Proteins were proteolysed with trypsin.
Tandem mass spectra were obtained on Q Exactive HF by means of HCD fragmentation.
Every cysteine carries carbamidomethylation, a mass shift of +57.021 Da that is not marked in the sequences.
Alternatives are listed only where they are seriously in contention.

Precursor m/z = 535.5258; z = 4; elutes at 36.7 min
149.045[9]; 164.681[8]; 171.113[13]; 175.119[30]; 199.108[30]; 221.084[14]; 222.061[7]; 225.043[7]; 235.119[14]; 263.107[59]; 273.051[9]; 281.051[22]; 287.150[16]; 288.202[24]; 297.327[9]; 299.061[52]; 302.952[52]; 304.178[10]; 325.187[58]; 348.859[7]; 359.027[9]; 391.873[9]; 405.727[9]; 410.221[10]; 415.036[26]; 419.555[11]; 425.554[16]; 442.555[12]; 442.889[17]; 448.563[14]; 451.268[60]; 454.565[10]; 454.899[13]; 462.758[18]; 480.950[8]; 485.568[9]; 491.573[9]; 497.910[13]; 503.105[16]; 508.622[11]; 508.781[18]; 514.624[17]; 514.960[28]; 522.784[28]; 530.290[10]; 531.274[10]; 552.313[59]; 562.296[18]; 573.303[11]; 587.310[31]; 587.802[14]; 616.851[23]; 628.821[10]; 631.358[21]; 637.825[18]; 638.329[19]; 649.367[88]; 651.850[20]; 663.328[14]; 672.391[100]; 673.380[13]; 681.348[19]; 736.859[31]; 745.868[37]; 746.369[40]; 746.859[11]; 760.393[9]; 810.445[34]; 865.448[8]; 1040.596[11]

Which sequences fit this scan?
VKREPAEPHETSEPTYLR
How sure: 0.99

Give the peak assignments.
y1 +R at 175.12 | y2 +L at 288.20 | y3 +Y at 451.27 | y4 +T at 552.31 | y5 +P at 649.37 | y5++ at 325.19 | y7 +SE at 865.45 | b7 at 810.45 | b7++ at 405.73 | b9++ +PH at 522.78 | b9+++ at 348.86 | b10++ +E at 587.31 | b10+++ at 391.87 | b11++ +T at 637.83 | b11+++ at 425.55 | b12++ +S at 681.35 | b12+++ at 454.57 | b13++ +E at 745.87 | y5-H2O at 631.36 | y6-H2O at 760.39 | b11-H2O++ at 628.82 | b13-H2O++ at 736.86 | parent-NH3++++ at 531.27 | int. PT-CO at 171.11 | int. PT at 199.11 | int. PH at 235.12 | b12+++ iso1 at 454.90 | b11++ iso1 at 638.33 | b13++ iso1 at 746.37

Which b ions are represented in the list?
b7, b9, b10, b11, b12 and b13.